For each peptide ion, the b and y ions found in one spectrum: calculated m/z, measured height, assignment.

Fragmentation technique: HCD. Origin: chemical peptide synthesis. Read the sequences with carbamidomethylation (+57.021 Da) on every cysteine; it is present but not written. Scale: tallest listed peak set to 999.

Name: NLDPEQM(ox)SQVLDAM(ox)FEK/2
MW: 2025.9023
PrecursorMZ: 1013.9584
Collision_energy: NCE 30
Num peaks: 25
147.113 73 y1
228.134 402 b2
276.155 88 y2
343.161 156 b3
423.224 156 y3
440.214 13 b4
569.257 18 b5
570.259 106 y4
641.296 213 y5
697.315 57 b6
729.834 69 y12^2+
756.323 266 y6
842.881 999 y14^2+
844.351 65 b7
869.407 379 y7
900.395 141 y15^2+
931.383 70 b8
968.476 168 y8
1096.534 72 y9
1158.510 45 b10
1183.566 202 y10
1271.594 13 b11
1330.602 146 y11
1458.660 65 y12
1684.756 74 y14

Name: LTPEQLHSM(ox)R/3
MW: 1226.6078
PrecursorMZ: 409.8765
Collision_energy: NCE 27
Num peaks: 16
175.119 44 y1
215.139 281 b2
273.626 38 y4^2+
322.154 18 y2
330.168 11 y5^2+
394.198 66 y6^2+
409.186 173 y3
458.719 170 y7^2+
507.245 999 y8^2+
527.255 4 b9^2+
546.245 230 y4
557.769 75 y9^2+
569.293 5 b5
659.329 128 y5
787.388 100 y6
916.431 50 y7

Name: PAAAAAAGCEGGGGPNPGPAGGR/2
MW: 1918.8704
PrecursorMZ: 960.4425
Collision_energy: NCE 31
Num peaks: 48
169.097 260 b2
175.119 53 y1
232.140 60 y2
240.134 657 b3
289.162 182 y3
311.171 715 b4
360.199 29 y4
382.208 693 b5
453.246 632 b6
457.252 266 y5
514.273 118 y6
524.283 270 b7
581.304 64 b8
590.279 4 y14^2+
611.326 999 y7
670.294 23 y15^2+
698.805 14 y16^2+
725.369 38 y8
734.323 15 y17^2+
741.335 45 b9
769.842 15 y18^2+
822.422 147 y9
840.879 14 y20^2+
870.377 75 b10
876.398 14 y21^2+
879.443 110 y10
927.399 24 b11
936.465 106 y11
984.420 19 b12
993.486 104 y12
1041.442 27 b13
1050.508 298 y13
1098.463 39 b14
1179.550 155 y14
1195.516 5 b15
1309.559 134 b16
1339.581 163 y15
1396.602 626 y16
1406.612 8 b17
1463.633 30 b18
1467.639 459 y17
1538.677 349 y18
1609.714 171 y19
1631.723 12 b20
1680.751 60 y20
1745.766 5 b22
1751.788 30 y21
1822.825 7 y22

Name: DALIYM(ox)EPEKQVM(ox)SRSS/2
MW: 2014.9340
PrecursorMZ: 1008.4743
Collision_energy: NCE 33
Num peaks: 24
187.071 250 b2
300.155 999 b3
349.183 30 y3
413.239 304 b4
436.215 75 y4
469.740 13 y8^2+
576.303 76 b5
582.788 96 y10^2+
583.250 65 y5
647.309 24 y11^2+
682.319 57 y6
720.827 53 y12^2+
723.338 38 b6
802.358 147 y13^2+
810.377 66 y7
852.381 26 b7
858.900 70 y14^2+
915.442 29 y15^2+
938.472 53 y8
950.961 15 y16^2+
1067.515 22 y9
1164.568 259 y10
1293.610 64 y11
1440.646 16 y12

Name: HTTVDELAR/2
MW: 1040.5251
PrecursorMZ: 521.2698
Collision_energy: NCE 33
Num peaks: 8
175.119 999 y1
239.114 279 b2
359.240 114 y3
488.283 277 y4
603.310 190 y5
702.378 213 y6
803.426 680 y7
904.473 638 y8

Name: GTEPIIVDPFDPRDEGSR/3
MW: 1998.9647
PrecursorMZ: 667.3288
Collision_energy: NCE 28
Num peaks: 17
159.076 31 b2
175.119 13 y1
288.119 11 b3
408.702 999 y7^2+
448.215 43 y4
498.256 27 b5
588.276 696 y10^2+
611.340 26 b6
645.789 202 y11^2+
695.323 464 y12^2+
710.408 11 b7
719.372 30 b13^2+
751.865 592 y13^2+
808.407 179 y14^2+
816.396 128 y7
856.934 659 y15^2+
921.455 32 y16^2+

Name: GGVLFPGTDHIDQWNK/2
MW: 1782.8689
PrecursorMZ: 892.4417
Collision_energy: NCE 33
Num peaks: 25
147.113 76 y1
214.119 999 b3
261.156 230 y2
327.203 503 b4
447.235 54 y3
474.271 84 b5
575.294 135 y4
578.773 20 y9^2+
607.283 39 y10^2+
655.810 613 y11^2+
690.321 194 y5
729.344 158 y12^2+
785.886 21 y13^2+
803.405 88 y6
940.464 212 y7
981.479 11 b10
1055.490 51 y8
1094.563 12 b11
1156.538 30 y9
1209.590 21 b12
1213.560 103 y10
1310.612 899 y11
1337.648 16 b13
1457.681 125 y12
1570.765 18 y13